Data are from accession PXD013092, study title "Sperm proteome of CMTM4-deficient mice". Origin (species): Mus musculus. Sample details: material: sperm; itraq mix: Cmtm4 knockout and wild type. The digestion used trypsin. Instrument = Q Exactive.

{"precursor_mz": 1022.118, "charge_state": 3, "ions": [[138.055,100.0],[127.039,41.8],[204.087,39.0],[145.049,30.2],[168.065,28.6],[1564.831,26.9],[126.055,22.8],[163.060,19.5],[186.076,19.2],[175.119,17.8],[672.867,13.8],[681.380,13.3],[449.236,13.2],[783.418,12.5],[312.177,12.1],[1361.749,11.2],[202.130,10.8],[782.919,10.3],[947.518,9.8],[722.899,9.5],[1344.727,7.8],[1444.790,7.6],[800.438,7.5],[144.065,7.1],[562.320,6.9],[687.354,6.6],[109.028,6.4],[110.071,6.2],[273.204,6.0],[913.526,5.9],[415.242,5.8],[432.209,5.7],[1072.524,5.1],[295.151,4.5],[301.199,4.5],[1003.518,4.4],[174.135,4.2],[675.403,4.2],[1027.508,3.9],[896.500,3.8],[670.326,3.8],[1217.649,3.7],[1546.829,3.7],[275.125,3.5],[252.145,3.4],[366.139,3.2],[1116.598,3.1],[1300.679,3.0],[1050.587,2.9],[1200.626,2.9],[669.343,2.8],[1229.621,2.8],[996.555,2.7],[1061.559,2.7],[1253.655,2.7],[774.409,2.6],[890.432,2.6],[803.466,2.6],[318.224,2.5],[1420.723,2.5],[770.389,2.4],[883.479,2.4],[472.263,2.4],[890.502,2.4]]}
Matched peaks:
175.119: y1
312.177: y2
449.236: y3
562.320: y4
675.403: y5
803.466: y6
890.502: y7
947.518: y8
1061.559: y9
202.130: b1
301.199: b2
415.242: b3
472.263: b4
687.354: b6
800.438: b7
913.526: b8
1050.587: b9
295.151: y2-NH3
432.209: y3-NH3
669.343: b6-H2O
670.326: b6-NH3
783.418: b7-NH3
896.500: b8-NH3
174.135: a1
273.204: a2
138.055: ox HexNAc fragment
144.065: ox HexNAc fragment
168.065: ox HexNAc-2H2O
186.076: ox HexNAc-H2O
204.087: ox HexNAc
366.139: ox HexHexNAc
681.380: Y0²⁺
782.919: Y1²⁺
1361.749: Y0
1564.831: Y1
275.125: internal HH
110.071: imm. H
Leading candidate: [iTRAQ4plex]-GVN[Glycan:HexNAc2Hex8]GSQLLHHR - high
PTMs: an iTRAQ 4-plex tag on the N-terminus and an N-glycan of composition HexNAc2Hex8 on N3; Intensity explained: 67%; Backbone bonds with an ion: 10 of 10; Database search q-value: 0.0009; Protein's organism: Mus musculus; Order taken from the database: none